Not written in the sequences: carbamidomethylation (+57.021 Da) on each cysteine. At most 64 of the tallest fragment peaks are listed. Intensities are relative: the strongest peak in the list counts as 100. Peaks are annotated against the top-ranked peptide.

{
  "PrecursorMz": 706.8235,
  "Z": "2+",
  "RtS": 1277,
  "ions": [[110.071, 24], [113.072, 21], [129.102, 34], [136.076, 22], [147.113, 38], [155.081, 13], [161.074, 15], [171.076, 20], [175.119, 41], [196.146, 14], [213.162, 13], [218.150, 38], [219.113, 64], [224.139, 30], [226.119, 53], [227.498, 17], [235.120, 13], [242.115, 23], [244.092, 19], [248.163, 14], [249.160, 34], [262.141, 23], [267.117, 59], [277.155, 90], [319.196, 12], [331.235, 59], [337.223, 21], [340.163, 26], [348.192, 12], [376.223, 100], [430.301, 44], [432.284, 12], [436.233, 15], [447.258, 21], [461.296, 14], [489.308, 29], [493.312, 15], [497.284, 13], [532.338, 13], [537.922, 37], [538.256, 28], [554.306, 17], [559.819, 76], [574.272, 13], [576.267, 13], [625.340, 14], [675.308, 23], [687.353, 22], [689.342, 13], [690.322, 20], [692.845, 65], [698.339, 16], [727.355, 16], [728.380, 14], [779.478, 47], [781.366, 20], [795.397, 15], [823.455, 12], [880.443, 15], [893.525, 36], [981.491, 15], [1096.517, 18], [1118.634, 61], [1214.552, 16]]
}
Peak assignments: 147.113 is y(1), 262.141 is y(2), 781.366 is y(6), 880.443 is y(7), 981.491 is y(8), 1096.517 is y(9), 129.102 is y(1)-18, 161.074 is a(2)
Proposed sequence: GMQDTVEDFKN(deam)K (85%)
Modified residues: deamidation on N11 | Monoisotopic mass: 1411.6289 Da | Precursor error: +2.5 ppm | Explained intensity: 10% | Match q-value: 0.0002 | Precursor neutral mass: 1411.632 Da

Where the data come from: Source organism: Bos taurus. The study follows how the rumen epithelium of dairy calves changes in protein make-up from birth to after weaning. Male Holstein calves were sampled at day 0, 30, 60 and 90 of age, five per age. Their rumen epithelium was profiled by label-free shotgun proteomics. Sample conditions: strain: Holstein; material: rumen epithelium. Protease used: trypsin. Recorded with HCD fragmentation (instrument: Q Exactive HF).